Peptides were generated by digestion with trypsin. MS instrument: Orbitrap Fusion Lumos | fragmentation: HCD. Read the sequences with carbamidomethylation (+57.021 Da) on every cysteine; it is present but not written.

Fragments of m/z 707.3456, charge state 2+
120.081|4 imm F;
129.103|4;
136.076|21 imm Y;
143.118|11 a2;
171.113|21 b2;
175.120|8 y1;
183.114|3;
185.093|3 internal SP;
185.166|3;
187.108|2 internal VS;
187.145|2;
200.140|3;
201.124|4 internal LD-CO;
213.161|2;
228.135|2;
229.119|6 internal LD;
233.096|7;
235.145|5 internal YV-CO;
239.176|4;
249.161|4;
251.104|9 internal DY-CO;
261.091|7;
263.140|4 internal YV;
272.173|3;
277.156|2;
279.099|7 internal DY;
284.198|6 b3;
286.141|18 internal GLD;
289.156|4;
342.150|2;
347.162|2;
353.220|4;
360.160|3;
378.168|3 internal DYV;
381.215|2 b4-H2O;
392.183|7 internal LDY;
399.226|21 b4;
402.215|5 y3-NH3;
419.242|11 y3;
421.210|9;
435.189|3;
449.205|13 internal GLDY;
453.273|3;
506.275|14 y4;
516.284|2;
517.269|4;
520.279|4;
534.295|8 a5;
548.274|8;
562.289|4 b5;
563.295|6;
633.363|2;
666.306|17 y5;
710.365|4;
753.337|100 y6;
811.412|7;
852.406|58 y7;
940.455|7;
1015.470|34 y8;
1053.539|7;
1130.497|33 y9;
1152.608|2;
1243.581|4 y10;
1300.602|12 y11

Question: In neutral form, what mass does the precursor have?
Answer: 1412.677 Da; that is (m/z − 1.00728) times 2.

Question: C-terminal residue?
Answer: Arginine (R)

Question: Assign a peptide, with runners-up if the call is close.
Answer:
  IGLDYVSCSPFR | 99%
Likely also present: EMVLETFGAYPR/2 at m/z 706.85, with b2 = 261.091, y2 = 272.173, b3 = 360.160, y5 = 563.295, y6 = 710.365, y7 = 811.412, y8 = 940.455, y9 = 1053.539, y10 = 1152.608